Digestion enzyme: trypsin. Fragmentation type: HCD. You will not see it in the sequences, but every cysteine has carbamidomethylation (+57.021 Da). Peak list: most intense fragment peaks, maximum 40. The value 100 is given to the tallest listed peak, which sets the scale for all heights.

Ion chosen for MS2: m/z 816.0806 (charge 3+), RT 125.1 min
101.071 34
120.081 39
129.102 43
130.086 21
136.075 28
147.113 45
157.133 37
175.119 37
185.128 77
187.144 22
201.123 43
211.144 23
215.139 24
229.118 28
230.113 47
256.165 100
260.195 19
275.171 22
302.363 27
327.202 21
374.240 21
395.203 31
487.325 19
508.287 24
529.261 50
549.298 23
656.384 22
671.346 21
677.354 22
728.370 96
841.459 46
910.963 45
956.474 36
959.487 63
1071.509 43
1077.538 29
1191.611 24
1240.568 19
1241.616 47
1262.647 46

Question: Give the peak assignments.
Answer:
y1: 175.12
y3: 395.20
y4: 508.29
y5: 671.35
y6: 728.37
y7: 841.46
y8: 956.47
y9: 1071.51
y11: 1241.62
y17^2: 910.96
y18^2: 959.49
b2: 229.12
b5: 529.26
b13: 1262.65
a2: 201.12
int(LT-CO): 187.14
int(LT): 215.14
int(TQ): 230.11
int(PPPSGL): 549.30
imm(Q): 101.07
imm(Y): 136.08

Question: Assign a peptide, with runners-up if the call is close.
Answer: DLTQAPPPSGLQGLDDIGYIGYR (99%)
Further peaks fit a co-eluting peptide: LAALADQWQFLVQK (2+), giving y1 147.11, b2 185.13, b3 256.17, y2 275.17, y3 374.24, y4 487.33, y9 1191.61